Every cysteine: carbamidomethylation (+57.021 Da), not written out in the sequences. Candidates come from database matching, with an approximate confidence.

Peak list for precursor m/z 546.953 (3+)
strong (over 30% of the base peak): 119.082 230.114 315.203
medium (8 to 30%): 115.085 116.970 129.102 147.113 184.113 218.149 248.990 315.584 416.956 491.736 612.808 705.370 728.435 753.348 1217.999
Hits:
  TQGKHETEAAVATPAK: 90%
Modifications: none
Bond coverage: 7 of 15
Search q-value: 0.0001
From protein: N-acetylgalactosaminide beta-1,3-galactosyltransferase (TGGT1_239752, S7URT9)
Species: Toxoplasma gondii
Neutral mass: 1637.837 Da
Identified fragments:
y1-H2O	129.102
y1	147.113
y2	218.149
b2	230.114
y3	315.203
b9++	491.736
y12++	612.808
y14++	705.370
y8	728.435

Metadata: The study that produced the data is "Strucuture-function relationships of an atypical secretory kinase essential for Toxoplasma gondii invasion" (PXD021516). The sample under study is from Toxoplasma gondii GT1. Proteins were digested with trypsin. The instrument in this experiment was Q Exactive Plus.